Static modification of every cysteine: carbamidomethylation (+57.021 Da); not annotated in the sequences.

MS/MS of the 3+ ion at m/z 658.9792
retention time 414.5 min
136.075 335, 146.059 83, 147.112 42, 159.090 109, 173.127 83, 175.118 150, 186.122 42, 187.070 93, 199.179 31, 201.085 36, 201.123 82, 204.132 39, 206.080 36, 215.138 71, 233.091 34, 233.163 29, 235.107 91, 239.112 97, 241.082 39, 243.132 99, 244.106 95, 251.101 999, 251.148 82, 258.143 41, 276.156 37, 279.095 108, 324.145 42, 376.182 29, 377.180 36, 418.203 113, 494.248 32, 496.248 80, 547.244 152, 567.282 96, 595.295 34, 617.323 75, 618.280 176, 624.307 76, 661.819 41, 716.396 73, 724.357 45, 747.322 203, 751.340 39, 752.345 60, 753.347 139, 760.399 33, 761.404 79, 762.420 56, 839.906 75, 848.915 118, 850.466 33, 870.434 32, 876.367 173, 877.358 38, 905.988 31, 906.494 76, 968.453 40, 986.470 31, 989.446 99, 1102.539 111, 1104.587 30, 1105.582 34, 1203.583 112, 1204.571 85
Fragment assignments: 136.075 [imm Y], 159.090 [imm W], 175.118 [y1], 201.085 [int EA], 215.138 [int TL], 239.112 [int HT], 243.132 [int LE], 244.106 [int GW], 251.101 [a2], 251.148 [int IH], 279.095 [b2], 418.203 [y3], 494.248 [int GWIH], 547.244 [y4], 618.280 [y5], 661.819 [y11-H2O++], 747.322 [y6], 839.906 [y14-H2O++], 848.915 [y14++], 876.367 [y7], 968.453 [b8-H2O], 986.470 [b8], 989.446 [y8], 1102.539 [y9], 1203.583 [y10]
Possible identities:
- DYGWIHTLLEEAENER, probability 0.99
Modifications: none | Theoretical neutral mass: 1973.9119 Da | Mass error: +1.9 ppm | Matched intensity: 63% | Bonds covered: 10 of 15 | Protein: Alternative oxidase (TRIADDRAFT_20435, B3RQ52) | Measured neutral mass: 1973.916 Da

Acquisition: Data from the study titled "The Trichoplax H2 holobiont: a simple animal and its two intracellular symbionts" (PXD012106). The sample under study is from Trichoplax sp. H2. Recorded for this sample: material: whole animals. The peptides result from digestion with trypsin. MS2 spectra: HCD, acquired on Q Exactive.